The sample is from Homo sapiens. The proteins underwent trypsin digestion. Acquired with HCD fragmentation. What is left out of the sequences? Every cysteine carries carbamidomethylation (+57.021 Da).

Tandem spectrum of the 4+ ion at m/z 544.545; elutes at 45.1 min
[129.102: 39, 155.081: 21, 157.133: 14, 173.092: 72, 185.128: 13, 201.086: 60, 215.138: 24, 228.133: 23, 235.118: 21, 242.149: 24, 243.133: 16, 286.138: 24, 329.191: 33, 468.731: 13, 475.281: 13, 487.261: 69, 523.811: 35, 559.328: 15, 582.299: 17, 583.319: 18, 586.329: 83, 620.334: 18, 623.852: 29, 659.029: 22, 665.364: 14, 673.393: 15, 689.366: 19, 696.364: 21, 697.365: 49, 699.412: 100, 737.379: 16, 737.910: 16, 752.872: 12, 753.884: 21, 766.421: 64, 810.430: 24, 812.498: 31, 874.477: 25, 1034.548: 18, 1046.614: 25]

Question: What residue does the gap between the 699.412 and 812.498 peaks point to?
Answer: Peak-to-peak difference 113.086; matches leucine or isoleucine (L/I), residue mass 113.084.

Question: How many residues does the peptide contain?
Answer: It contains 20 residues.

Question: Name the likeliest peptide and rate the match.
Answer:
1. AEVQKLQ[Deamidated]MEAPHIIVGTPGR 0.98

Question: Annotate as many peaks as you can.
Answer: y(3) = 329.191, y(5) = 487.261, y(6) = 586.329, y(7) = 699.412, y(8) = 812.498, y(9)^2 = 475.281, y(10) = 1046.614, y(10)^2 = 523.811, y(11)^2 = 559.328, y(12)^2 = 623.852, y(13)^2 = 689.366, y(14)^2 = 753.884, y(15)^2 = 810.430, y(16)^2 = 874.477, y(16)^3 = 583.319, y(18)^3 = 659.029, b(2) = 201.086, a(2) = 173.092, int(PG) = 155.081, int(LQ[Deamidated]-28) = 215.138, int(VQ) = 228.133, int(PH) = 235.118, int(LQ[Deamidated]) = 243.133

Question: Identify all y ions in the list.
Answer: y3, y5, y6, y7, y8, y9, y10, y11, y12, y13, y14, y15, y16 and y18.

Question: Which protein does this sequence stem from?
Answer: Eukaryotic initiation factor 4A-I (EIF4A1, P60842), residues 142 to 161.

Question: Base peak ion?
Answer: m/z 699.412 = y(7); the last 7 residues (IVGTPGR), charge 1+.